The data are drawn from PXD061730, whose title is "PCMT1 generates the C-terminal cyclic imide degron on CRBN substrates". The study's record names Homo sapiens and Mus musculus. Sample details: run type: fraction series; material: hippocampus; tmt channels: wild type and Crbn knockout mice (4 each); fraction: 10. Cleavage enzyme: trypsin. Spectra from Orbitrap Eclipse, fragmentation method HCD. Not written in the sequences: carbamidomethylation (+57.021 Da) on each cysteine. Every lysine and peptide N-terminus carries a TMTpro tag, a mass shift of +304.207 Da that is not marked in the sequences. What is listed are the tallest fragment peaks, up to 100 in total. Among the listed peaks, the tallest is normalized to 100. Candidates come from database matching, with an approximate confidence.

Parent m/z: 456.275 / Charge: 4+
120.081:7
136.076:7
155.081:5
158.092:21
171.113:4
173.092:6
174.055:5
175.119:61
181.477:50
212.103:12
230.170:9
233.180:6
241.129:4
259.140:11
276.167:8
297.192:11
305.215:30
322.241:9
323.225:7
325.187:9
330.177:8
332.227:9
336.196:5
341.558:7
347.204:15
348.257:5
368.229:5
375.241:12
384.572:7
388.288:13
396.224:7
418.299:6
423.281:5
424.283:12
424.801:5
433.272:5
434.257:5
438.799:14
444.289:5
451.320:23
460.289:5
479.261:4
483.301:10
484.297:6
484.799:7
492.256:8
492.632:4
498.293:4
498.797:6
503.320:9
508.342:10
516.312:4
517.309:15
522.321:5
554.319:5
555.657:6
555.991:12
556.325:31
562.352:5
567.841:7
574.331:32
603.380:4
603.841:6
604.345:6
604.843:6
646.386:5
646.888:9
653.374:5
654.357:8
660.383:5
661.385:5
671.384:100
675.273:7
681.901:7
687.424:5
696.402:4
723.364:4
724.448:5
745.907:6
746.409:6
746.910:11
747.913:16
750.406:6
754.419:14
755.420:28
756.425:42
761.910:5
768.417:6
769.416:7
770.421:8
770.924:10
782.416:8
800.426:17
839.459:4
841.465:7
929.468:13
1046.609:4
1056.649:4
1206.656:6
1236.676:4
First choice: RKEEPGGLATR
Est. probability: 99%
Could also be: none close
Mods: only the fixed ones; Elemental formula: C66[13C]14H138N20[15N]4O23; Calculated mass: 1821.0718 Da; Bond coverage: 9 of 10; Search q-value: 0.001
Peak labels:
y1	175.119
y2	276.167
y3	347.204
y4	460.289
y5	517.309
y6	574.331
y7	671.384
y7^2	336.196
y8	800.426
y9	929.468
b3^3	341.558
b4^3	384.572
b7^2	681.901
b8^3	492.632
b9^3	516.312
y1-NH3	158.092
y2-NH3	259.140
y3-NH3	330.177
y6-H2O	556.325
y7-H2O	653.374
y7-NH3	654.357
y8-H2O	782.416
b2-NH3^2	438.799
b3-NH3^2	503.320
b4-NH3^2	567.841
int. PGG	212.103
int. PGGL	325.187
int. PGGLA	396.224
whole tag	305.215